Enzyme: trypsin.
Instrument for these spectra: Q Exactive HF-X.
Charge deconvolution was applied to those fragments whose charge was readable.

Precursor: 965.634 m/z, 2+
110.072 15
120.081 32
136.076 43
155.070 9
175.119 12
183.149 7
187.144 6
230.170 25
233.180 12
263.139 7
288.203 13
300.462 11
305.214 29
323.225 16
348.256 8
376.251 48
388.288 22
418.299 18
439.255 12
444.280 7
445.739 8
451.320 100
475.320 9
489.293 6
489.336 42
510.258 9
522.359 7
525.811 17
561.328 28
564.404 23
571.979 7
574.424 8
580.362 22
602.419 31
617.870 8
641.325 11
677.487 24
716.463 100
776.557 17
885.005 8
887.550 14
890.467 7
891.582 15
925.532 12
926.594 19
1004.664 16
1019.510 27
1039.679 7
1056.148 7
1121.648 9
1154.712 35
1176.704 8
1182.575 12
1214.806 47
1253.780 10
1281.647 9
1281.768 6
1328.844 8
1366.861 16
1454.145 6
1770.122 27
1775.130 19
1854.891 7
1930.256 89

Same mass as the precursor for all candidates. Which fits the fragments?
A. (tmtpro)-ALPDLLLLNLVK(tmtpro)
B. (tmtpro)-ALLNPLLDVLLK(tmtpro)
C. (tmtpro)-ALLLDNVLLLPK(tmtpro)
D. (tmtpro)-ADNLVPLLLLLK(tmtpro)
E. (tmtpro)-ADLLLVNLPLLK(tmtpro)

(B)
The b and y ion matches total 3 for A, 17 for B, 5 for C, 6 for D and 6 for E.

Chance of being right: 0.99
Labelled peaks: tag ion at 305.21 | a(1) at 348.26 | b(1) at 376.25 | internal PLLD at 439.26 | y(1) at 451.32 | b(2) at 489.34 | y(2) at 564.40 | a(3) at 574.42 | b(3) at 602.42 | y(3) at 677.49 | b(4) at 716.46 | y(4) at 776.56 | y(5) at 891.58 | b(6) at 926.59 | y(6) at 1004.66 | b(7) at 1039.68 | b(8) at 1154.71 | y(8) at 1214.81 | b(9) at 1253.78 | y(9) at 1328.84 | b(10) at 1366.86 | precursor at 1930.26